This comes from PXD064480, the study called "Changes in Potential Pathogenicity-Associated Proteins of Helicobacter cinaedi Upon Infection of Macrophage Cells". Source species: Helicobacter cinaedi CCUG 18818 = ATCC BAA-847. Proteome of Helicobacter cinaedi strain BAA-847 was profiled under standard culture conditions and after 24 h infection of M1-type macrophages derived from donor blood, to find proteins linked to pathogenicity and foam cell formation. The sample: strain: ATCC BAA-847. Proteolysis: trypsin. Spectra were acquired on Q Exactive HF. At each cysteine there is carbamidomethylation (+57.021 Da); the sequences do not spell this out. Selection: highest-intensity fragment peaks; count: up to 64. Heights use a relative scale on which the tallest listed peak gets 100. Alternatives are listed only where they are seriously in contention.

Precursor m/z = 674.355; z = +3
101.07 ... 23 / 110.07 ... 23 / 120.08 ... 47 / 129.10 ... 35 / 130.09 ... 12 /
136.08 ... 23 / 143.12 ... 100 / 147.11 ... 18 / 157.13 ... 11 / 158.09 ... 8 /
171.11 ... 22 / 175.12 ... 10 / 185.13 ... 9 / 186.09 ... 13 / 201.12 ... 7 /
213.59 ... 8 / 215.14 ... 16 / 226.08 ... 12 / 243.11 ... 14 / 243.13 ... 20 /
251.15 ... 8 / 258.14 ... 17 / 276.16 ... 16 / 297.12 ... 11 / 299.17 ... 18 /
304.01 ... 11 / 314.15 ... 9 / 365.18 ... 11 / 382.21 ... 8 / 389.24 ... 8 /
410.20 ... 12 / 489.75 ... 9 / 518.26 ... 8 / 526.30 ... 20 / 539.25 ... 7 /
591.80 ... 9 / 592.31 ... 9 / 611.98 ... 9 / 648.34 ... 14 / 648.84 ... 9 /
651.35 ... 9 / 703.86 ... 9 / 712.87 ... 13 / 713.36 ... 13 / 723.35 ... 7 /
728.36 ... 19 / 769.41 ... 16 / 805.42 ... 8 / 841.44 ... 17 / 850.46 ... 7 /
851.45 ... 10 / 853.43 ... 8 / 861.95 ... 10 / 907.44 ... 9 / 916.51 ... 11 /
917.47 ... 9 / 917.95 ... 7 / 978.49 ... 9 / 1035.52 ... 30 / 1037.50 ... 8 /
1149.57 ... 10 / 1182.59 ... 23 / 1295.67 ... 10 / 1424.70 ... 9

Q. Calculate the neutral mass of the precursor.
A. The neutral mass is 2020.043 Da, from (m/z − 1.00728) × 3.

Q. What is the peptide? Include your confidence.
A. GIQNAIELFGHLSDHIEK, probability 99%

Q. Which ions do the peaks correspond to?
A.
101.07 immonium Q
110.07 immonium H
120.08 immonium F
129.10 y1-H2O
130.09 y1-NH3
143.12 a2
147.11 y1
157.13 internal-AI-CO
158.09 internal-NA-CO
171.11 b2
185.13 internal-AI
186.09 internal-NA
201.12 internal-LS
215.14 internal-IE-CO
243.11 internal-QN
243.13 internal-IE
251.15 internal-HL
258.14 y2-H2O
276.16 y2
299.17 b3
314.15 internal-QNA
389.24 y3
489.75 y8++
518.26 y9++
526.30 y4
591.80 y10++
648.34 y11++
703.86 y12-H2O++
712.87 y12++
713.36 y12++ isotope
728.36 y6
769.41 y13++
841.44 y7
853.43 y15-NH3++
861.95 y15++
917.47 y16-NH3++
978.49 y8
1035.52 y9
1182.59 y10
1295.67 y11
1424.70 y12